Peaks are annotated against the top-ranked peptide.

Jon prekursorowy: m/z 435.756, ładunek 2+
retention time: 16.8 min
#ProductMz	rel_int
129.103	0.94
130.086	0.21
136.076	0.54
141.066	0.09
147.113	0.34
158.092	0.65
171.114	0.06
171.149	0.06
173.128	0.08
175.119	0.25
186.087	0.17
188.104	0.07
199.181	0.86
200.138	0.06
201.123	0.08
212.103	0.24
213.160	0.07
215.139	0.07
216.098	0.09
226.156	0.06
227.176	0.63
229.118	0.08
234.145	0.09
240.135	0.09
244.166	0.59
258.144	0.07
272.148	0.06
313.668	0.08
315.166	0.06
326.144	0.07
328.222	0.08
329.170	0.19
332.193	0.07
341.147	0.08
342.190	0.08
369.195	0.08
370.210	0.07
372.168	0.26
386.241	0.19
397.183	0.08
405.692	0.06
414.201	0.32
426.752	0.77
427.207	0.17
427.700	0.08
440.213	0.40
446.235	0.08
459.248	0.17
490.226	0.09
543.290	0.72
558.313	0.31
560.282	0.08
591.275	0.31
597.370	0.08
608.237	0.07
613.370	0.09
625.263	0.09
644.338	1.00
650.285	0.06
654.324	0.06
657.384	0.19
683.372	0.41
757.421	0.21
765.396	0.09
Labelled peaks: 147.113 y1 +K, 332.193 y3 +NA, 446.235 y4 +N, 543.290 y5 +P, 272.148 y5^2, 644.338 y6 +T, 757.421 y7 +L, 227.176 b2 +IL, 328.222 b3 +T, 129.103 y1-H2O, 130.086 y1-NH3, 200.138 y2-H2O, 201.123 y2-NH3, 315.166 y3-NH3, 313.668 y6-H2O^2, 370.210 y7-H2O^2, 199.181 a2, 426.752 p-H2O^2, 326.144 PNN internal, 397.183 PNNA internal
Peptide matches:
  ILTPNNAK, 99%
Mods: none; Formula: C38H67N11O12; From protein: Mss4-like family protein (rabif, B0G120); Protein positions: 78-85; Species: Dictyostelium discoideum; Residues the ladder does not order: N6-A7
Another precursor seems to contribute: KSVAIGGVTNNDK (3+), giving 386.241 b4, 490.226 y4, 591.275 y5, 613.370 b7

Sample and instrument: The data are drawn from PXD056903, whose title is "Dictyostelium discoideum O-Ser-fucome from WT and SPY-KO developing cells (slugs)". The sample under study is from Dictyostelium discoideum. Recorded for this sample: strain: AX3; genotype: wild type; treatment: immunoprecipitation with anti-O-Ser-fucose antibody; extract: anti-FOS immunoprecipitate. Protease: trypsin. The fragmentation method was HCD, and the measurements were made on Q Exactive Plus.